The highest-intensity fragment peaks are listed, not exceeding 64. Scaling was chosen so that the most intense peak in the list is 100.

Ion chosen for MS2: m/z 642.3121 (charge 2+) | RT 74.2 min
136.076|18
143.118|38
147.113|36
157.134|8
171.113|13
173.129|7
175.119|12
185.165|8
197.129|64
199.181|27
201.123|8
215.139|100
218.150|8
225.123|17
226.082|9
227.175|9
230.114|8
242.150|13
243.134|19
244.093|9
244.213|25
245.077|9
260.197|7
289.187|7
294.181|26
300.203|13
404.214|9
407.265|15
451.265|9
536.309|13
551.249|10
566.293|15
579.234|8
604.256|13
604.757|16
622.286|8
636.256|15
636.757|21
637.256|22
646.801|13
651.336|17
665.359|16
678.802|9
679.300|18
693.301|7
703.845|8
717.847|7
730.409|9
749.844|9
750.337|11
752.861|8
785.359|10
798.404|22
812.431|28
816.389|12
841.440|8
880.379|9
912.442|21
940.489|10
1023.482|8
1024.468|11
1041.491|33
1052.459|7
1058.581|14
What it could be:
  EIENFDELFK (confidence 99%)
Modified residues: none
Elemental formula: C59H86N12O20
Organism: Entamoeba histolytica
Residues the ladder does not order: E1-I2
What each peak is:
136.076|18 = unassigned
143.118|38 = unassigned
147.113|36 = y1
157.134|8 = unassigned
171.113|13 = unassigned
173.129|7 = unassigned
175.119|12 = unassigned
185.165|8 = unassigned
197.129|64 = unassigned
199.181|27 = unassigned
201.123|8 = unassigned
215.139|100 = a2
218.150|8 = unassigned
225.123|17 = b2-H2O
226.082|9 = unassigned
227.175|9 = unassigned
230.114|8 = unassigned
242.150|13 = unassigned
243.134|19 = b2
244.093|9 = unassigned
244.213|25 = unassigned
245.077|9 = unassigned
260.197|7 = unassigned
289.187|7 = unassigned
294.181|26 = y2
300.203|13 = unassigned
404.214|9 = unassigned
407.265|15 = y3
451.265|9 = unassigned
536.309|13 = y4
551.249|10 = unassigned
566.293|15 = unassigned
579.234|8 = unassigned
604.256|13 = unassigned
604.757|16 = unassigned
622.286|8 = unassigned
636.256|15 = unassigned
636.757|21 = unassigned
637.256|22 = unassigned
646.801|13 = unassigned
651.336|17 = y5
665.359|16 = unassigned
678.802|9 = unassigned
679.300|18 = unassigned
693.301|7 = unassigned
703.845|8 = unassigned
717.847|7 = unassigned
730.409|9 = unassigned
749.844|9 = unassigned
750.337|11 = unassigned
752.861|8 = unassigned
785.359|10 = unassigned
798.404|22 = y6
812.431|28 = unassigned
816.389|12 = unassigned
841.440|8 = unassigned
880.379|9 = unassigned
912.442|21 = y7
940.489|10 = unassigned
1023.482|8 = y8-H2O
1024.468|11 = y8-NH3
1041.491|33 = y8
1052.459|7 = unassigned
1058.581|14 = unassigned
Likely co-fragmented peptide: ELTQFVDYLR (2+), giving y1 at 175.119, y3 at 451.265, y4 at 566.293, y5 at 665.359, y6 at 812.431, y7 at 940.489

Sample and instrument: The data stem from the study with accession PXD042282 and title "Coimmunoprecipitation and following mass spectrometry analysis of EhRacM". The sample was obtained from Entamoeba histolytica HM-1:IMSS. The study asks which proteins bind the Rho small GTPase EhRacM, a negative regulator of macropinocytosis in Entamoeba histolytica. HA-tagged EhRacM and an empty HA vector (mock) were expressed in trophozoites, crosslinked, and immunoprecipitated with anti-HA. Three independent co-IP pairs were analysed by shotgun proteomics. Recorded for this sample: strain: HM-1:IMSS; material: trophozoites; genotype: HA-EhRacM overexpression; treatment: DSP crosslinking; medium: BIS medium; extract: anti-HA co-immunoprecipitation eluate. The digest was prepared with trypsin. Note that the instrument was Orbitrap Fusion Lumos.